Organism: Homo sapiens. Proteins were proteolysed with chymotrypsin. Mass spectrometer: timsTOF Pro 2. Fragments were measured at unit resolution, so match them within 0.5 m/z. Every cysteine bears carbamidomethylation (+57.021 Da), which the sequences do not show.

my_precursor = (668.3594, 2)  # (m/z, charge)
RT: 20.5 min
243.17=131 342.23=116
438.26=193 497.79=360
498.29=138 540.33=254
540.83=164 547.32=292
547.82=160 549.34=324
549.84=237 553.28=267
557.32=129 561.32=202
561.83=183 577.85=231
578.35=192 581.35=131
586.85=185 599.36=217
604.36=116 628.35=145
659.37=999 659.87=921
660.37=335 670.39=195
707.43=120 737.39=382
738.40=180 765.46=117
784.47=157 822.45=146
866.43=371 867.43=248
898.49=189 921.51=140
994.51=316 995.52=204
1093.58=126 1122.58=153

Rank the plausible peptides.
ELVKEAIDKAGY (99%)

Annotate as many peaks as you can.
y4 438.26
y5 553.28
y7 737.39
y8 866.43
y9 994.51
y9^2 497.79
y10 1093.58
y10^2 547.32
b2 243.17
b3 342.23
b5 599.36
b6 670.39
b8 898.49
b10^2 549.34
b11^2 577.85
b5-18 581.35
b7-18 765.46
p-18^2 659.37
y7 iso1 738.40
y8 iso1 867.43
y9 iso1 995.52

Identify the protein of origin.
Gamma-enolase (ENO2, P09104), residues 225 to 236.

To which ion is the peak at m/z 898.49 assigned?
m/z 898.49 is labelled b8, which refers to the first 8 residues (ELVKEAID), charge 1+.

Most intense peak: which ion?
Ion p-18^2 is the peak at m/z 659.37: the whole peptide after loss of water.